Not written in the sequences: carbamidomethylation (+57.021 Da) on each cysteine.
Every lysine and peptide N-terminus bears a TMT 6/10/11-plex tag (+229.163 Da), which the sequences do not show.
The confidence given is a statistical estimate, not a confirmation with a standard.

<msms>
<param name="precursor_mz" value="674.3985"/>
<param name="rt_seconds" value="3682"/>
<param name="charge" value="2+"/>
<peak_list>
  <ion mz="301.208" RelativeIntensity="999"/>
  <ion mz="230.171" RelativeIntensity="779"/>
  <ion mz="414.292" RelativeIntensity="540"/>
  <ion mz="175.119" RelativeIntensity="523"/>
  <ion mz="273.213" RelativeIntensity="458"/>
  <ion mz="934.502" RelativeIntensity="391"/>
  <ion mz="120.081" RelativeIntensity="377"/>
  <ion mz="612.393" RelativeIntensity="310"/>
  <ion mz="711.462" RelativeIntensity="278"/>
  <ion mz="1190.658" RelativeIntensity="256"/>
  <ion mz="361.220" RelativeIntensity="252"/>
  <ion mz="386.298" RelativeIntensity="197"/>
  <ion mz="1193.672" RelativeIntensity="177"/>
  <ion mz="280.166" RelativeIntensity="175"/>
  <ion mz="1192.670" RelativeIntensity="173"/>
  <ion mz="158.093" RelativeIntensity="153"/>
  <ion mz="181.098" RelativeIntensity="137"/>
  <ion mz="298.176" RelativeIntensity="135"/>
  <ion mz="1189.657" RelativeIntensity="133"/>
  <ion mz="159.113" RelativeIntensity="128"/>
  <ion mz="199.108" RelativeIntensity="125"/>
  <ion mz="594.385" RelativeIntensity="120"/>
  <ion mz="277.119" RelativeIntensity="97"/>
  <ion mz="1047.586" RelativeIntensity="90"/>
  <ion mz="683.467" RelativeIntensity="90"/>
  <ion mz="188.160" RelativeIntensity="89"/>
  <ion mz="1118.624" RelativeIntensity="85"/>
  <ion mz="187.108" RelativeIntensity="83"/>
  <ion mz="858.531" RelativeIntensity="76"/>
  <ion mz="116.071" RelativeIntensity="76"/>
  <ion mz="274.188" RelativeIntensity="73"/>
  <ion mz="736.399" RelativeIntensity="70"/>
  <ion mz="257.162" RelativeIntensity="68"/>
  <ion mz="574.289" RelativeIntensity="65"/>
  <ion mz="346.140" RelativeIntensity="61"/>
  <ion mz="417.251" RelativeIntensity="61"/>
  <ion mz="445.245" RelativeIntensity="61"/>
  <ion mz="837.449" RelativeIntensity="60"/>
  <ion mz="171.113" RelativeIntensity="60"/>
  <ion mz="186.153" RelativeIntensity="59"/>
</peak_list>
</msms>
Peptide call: ALPTVFESVR (confidence 0.99)
Modifications: only the fixed ones
Precursor mass error: +4.7 ppm
Cleavages seen: 9 of 9
Protein: Kelch-like protein 40 (Klhl40, Q9D783)
Location: 216-225
Taxon: Mus musculus
Measured neutral mass: 1346.782 Da
Order not fixed by the main ion series: none
Marked peaks:
301.208: b(1)
230.171: tag ion
414.292: b(2)
175.119: y(1)
273.213: a(1)
934.502: y(8)
120.081: immonium F
612.393: b(4)
711.462: b(5)
361.220: y(3)
386.298: a(2)
280.166: internal-PTV-18
158.093: y(1)-17
181.098: internal-PT-18
298.176: internal-PTV
159.113: internal-SV-28
199.108: internal-PT
594.385: b(4)-18
277.119: internal-FE
1047.586: y(9)
683.467: a(5)
187.108: internal-SV
858.531: b(6)
274.188: y(2)
736.399: y(6)
257.162: y(2)-17
574.289: internal-PTVFE
445.245: internal-PTVF
837.449: y(7)
171.113: internal-PT-28

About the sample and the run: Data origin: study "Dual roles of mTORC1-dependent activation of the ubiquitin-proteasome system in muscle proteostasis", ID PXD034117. The material is from Mus musculus. Recorded for this sample: material: skeletal muscle. Proteins were subjected to digestion with trypsin. Run on Q Exactive HF.